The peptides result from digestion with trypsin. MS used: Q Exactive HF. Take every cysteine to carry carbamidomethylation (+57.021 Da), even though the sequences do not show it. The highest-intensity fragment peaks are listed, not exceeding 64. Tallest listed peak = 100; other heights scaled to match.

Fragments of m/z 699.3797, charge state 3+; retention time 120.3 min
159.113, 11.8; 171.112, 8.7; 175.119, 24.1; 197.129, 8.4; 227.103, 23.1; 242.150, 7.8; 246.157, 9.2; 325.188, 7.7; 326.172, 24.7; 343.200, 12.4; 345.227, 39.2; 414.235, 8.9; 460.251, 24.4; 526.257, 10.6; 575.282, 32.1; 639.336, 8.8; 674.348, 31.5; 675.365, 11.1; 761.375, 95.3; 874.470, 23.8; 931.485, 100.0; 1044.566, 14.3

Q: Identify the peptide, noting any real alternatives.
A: AGLTAPEVAELLGISVDDVAR
Match confidence: confident, 99%
Also possible: none found

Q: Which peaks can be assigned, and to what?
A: 175.12 is y1 +R, 246.16 is y2 +A, 345.23 is y3 +V, 460.25 is y4 +D, 575.28 is y5 +D, 674.35 is y6 +V, 761.38 is y7 +S, 874.47 is y8 +I, 931.49 is y9 +G, 1044.57 is y10 +L, 242.15 is b3 +AGL, 343.20 is b4 +T, 414.24 is b5 +A, 325.19 is b4-H2O, 171.11 is internal GL, 227.10 is internal PE, 326.17 is internal PEV, 639.34 is internal PEVAEL